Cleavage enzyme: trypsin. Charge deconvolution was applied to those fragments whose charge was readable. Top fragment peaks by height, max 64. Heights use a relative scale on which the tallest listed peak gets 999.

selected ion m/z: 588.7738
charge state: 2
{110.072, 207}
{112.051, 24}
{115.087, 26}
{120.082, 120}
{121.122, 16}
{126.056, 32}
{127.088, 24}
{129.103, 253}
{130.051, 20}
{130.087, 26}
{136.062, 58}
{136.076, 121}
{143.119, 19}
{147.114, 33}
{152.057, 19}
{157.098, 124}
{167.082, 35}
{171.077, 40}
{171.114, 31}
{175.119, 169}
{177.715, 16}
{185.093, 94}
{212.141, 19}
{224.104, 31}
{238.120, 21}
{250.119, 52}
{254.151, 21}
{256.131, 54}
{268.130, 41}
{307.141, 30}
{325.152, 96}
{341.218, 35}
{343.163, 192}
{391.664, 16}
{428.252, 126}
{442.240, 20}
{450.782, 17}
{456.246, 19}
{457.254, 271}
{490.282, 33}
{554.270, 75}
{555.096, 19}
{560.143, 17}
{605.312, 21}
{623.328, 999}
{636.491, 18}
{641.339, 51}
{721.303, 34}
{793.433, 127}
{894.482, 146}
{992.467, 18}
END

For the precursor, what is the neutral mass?
1175.533 Da, i.e. (m/z − 1.00728) × 2.

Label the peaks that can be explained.
623.328 -> y(6)-H3PO4, 457.254 -> y(4), 343.163 -> b(4), 175.119 -> y(1), 894.482 -> y(9)-H3PO4, 793.433 -> y(8)-H3PO4, 428.252 -> a(5), 157.098 -> a(2), 325.152 -> b(4)-H2O, 185.093 -> b(2), 256.131 -> int PTG, 268.130 -> b(3)-H2O, 167.082 -> b(2)-H2O, 721.303 -> y(6), 171.114 -> int GI, 238.120 -> int PTG-H2O, 456.246 -> b(5), 143.119 -> int GI-CO, 992.467 -> y(9)

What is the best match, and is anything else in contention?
{"SPTGIPS[Phospho]PGQR": "99%"}

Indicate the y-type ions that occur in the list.
y1, y4, y6 and y9.

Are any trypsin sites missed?
Zero missed sites.

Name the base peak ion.
The ion at m/z 623.328 is y(6)-H3PO4, corresponding to the last 6 residues (PSPGQR), charge 1+ after loss of phosphoric acid.